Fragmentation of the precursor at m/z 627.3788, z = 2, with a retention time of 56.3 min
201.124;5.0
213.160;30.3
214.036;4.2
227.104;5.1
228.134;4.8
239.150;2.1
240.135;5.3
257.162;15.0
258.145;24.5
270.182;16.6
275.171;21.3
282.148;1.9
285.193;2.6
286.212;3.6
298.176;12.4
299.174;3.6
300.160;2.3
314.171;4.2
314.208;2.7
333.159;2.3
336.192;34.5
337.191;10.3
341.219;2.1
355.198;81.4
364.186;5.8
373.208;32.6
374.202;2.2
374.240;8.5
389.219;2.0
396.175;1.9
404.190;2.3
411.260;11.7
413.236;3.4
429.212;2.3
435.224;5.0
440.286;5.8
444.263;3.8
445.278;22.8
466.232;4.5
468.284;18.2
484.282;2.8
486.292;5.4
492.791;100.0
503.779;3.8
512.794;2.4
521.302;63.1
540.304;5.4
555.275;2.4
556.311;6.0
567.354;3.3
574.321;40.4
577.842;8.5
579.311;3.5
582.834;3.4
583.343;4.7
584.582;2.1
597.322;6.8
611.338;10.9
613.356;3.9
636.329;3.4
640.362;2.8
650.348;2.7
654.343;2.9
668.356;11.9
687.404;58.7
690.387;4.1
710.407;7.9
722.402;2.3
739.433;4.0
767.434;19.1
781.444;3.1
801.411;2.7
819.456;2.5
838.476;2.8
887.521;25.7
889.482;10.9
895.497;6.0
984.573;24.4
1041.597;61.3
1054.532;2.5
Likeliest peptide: VLGPK[+72.0211]IEAVQK (confidence 0.75)
Precursor neutral mass: 1252.743 Da
Fragment assignments:
492.79,y8²⁺
355.20,int GPK[+72.0211]
521.30,y9²⁺
1041.60,y9
687.40,y6
574.32,y5
213.16,b2
887.52,y7
258.15,y2-NH3
984.57,y8
445.28,y4
275.17,y2
468.28,int LGPK[+72.0211]
270.18,b3
257.16,y2-H2O
298.18,int PK[+72.0211]
411.26,int PK[+72.0211]I
611.34,int PK[+72.0211]IEA
577.84,y10²⁺
374.24,y3
710.41,int PK[+72.0211]IEAV
556.31,y5-H2O
540.30,int PK[+72.0211]IE
228.13,int VQ
314.17,int IEA
444.26,y7²⁺
299.17,int AVQ
286.21,int K[+72.0211]I-CO
567.35,b5
484.28,y8-NH3²⁺
314.21,int K[+72.0211]I
512.79,y9-NH3²⁺

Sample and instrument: The sample was prepared from Homo sapiens. Sample conditions: strain: HepG2; material: cells; health: hepatoblastoma; genotype: SIRT1 knockout; extract: lysine lactylation peptide enrichment (pan anti-Kla). Digestion of the proteins employed trypsin. The mass spectrometer used was Q Exactive HF, with HCD as the fragmentation method.